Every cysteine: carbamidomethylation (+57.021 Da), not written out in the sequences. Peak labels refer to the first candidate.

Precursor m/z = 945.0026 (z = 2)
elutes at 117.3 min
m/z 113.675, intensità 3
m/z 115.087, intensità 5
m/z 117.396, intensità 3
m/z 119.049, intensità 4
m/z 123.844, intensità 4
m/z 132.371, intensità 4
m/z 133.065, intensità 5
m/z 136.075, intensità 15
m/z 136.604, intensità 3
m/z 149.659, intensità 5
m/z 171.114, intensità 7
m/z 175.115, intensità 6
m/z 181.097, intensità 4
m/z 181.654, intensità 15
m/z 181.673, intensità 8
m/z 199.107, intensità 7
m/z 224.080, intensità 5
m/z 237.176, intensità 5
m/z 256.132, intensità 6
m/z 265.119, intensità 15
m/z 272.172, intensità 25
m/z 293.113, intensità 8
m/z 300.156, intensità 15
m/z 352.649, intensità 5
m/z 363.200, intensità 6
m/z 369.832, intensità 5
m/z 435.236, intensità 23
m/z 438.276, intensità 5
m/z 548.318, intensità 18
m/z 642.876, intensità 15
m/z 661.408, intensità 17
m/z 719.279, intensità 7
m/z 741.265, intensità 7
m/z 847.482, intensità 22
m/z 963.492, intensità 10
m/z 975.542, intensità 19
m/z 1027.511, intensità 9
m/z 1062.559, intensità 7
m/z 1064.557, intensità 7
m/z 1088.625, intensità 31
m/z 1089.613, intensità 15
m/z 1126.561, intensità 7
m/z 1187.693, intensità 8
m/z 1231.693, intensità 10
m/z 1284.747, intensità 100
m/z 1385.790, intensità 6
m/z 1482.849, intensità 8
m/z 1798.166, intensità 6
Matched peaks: 272.172 is y2, 435.236 is y3, 548.318 is y4, 661.408 is y5, 847.482 is y6, 975.542 is y7, 1088.625 is y8, 1187.693 is y9, 1284.747 is y10, 642.876 is y10^2, 1385.790 is y11, 1482.849 is y12, 293.113 is b2, 265.119 is a2, 171.114 is internal PT-CO, 181.097 is internal PT-H2O, 199.107 is internal PT, 256.132 is internal GPT, 136.075 is Y immonium
Best hit: YEGGPTPVLQWLLYPR (very strong, 99%)
Modifications: none
Formula: C91H133N21O23
Calculated monoisotopic mass: 1887.9883 Da
Intensity explained: 64%
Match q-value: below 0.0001
Protein match: Carboxylic ester hydrolase LipN (lipN, P95125)
Organism: Mycobacterium tuberculosis
Order taken from the database: Y1-E2, P15-R16

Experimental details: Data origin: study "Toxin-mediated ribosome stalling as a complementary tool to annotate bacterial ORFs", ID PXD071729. The biological source of the sample is Mycobacterium tuberculosis H37Rv. Digestion protease: trypsin. Measured on Orbitrap Eclipse.